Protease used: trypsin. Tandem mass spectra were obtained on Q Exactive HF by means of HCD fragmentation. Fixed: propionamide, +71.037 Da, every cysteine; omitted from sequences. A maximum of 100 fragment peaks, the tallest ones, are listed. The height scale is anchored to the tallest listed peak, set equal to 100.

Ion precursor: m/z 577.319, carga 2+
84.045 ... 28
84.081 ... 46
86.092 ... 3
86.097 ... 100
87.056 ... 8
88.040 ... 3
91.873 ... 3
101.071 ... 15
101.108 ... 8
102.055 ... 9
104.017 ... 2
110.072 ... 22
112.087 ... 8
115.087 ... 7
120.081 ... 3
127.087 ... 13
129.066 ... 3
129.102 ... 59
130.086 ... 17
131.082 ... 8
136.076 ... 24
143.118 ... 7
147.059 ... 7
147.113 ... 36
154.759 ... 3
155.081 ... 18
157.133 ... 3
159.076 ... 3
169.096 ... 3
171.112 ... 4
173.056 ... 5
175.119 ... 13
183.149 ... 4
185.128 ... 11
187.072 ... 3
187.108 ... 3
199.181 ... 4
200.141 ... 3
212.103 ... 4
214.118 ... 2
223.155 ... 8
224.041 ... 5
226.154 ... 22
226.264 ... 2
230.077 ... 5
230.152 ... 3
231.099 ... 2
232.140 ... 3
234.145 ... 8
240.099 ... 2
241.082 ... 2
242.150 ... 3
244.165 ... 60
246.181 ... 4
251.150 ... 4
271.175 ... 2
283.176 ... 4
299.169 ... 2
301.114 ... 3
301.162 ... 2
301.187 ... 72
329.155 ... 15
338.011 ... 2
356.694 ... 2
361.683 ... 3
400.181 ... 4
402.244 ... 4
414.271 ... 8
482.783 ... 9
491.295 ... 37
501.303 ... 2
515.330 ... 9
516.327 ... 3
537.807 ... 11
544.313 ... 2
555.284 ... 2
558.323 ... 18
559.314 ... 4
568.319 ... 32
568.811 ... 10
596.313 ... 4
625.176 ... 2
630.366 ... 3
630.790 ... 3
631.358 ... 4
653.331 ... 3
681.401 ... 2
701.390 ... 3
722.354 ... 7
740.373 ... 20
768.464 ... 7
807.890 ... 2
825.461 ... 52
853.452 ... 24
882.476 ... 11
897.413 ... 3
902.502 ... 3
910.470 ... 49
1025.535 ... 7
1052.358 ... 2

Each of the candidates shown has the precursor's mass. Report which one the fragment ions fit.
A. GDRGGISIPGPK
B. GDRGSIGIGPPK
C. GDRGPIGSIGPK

GDRGPIGSIGPK, listed as C. Matched fragment ions of the b and y series: 9 for A, 7 for B and 15 for C.

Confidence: 99%
What each peak is:
* 147.113 = y_1 +K
* 244.165 = y_2 +P
* 301.187 = y_3 +G
* 414.271 = y_4 +I
* 501.303 = y_5 +S
* 558.323 = y_6 +G
* 768.464 = y_8 +PI
* 491.295 = y_10 2+ +RG
* 173.056 = b_2 +GD
* 329.155 = b_3 +R
* 596.313 = b_6 +GPI
* 653.331 = b_7 +G
* 740.373 = b_8 +S
* 853.452 = b_9 +I
* 910.470 = b_10 +G
* 129.102 = y_1-H2O
* 130.086 = y_1-NH3
* 226.154 = y_2-H2O
* 283.176 = y_3-H2O
* 482.783 = y_10-NH3 2+
* 722.354 = b_8-H2O
* 361.683 = b_8-H2O 2+
* 301.162 = a_3
* 825.461 = a_9
* 882.476 = a_10
* 568.319 = precursor-H2O 2+
* 568.811 = precursor-NH3 2+
* 127.087 = GP-CO internal
* 143.118 = IG-CO internal
* 155.081 = GP internal
* 171.112 = IG internal
* 84.081 = Imm-K-NH3
* 86.097 = Imm-L/I
* 88.040 = Imm-D
* 101.108 = Imm-K
* 112.087 = Imm-R-NH3